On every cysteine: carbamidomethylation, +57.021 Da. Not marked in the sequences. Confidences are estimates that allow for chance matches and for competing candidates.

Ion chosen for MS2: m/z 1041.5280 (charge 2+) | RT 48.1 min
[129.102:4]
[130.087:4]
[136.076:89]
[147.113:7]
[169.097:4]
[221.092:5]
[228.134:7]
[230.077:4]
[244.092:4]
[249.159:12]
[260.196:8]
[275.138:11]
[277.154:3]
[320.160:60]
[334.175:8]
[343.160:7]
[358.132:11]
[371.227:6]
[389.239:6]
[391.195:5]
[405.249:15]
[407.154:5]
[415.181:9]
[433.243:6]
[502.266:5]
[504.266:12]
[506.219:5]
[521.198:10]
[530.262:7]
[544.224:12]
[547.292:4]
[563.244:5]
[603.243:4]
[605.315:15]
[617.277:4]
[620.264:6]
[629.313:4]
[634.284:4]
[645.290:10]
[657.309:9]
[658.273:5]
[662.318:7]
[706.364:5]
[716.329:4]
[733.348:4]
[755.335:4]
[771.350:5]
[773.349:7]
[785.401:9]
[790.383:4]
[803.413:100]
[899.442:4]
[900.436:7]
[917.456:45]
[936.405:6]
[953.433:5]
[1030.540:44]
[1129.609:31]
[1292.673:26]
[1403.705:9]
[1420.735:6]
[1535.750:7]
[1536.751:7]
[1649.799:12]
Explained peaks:
ion	m/z
y1	147.113
y2	260.196
y3	389.239
y4	504.266
y5	605.315
y6	706.364
y7	803.413
y8	917.456
y9	1030.540
y10	1129.609
y11	1292.673
y12	1420.735
y13	1535.750
y14	1649.799
b3	320.160
b4	433.243
b5	547.292
b6	662.318
b8	953.433
y1-NH3	130.087
y3-H2O	371.227
y7-H2O	785.401
y8-H2O	899.442
y8-NH3	900.436
y12-NH3	1403.705
b5-NH3	530.262
b6-NH3	645.290
b7-NH3	773.349
b8-NH3	936.405
a2	129.102
a4	405.249
internal GY	221.092
internal IN	228.134
internal ND	230.077
internal DQ	244.092
internal YI-CO	249.159
internal YI	277.154
internal GYI	334.175
internal IND	343.160
internal YIN	391.195
internal DQY	407.154
internal PTTD	415.181
internal NDQY	521.198
internal PTTDE	544.224
internal PTTDEL	657.309
Imm-Y	136.076
y13 isotope	1536.751
Peptide call: VGYINDQYVLNPTTDELK, very strong
Modifications: none
Elemental formula: C93H144N22O32
Calculated mass: 2081.0317 Da
Error: +4.7 ppm
Explained intensity: 89%
Observed mass: 2081.041 Da
Stretches of unproven order: V1-Y3

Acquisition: The peptides come from proteins digested with trypsin. MS instrument: Q Exactive | fragmentation: HCD.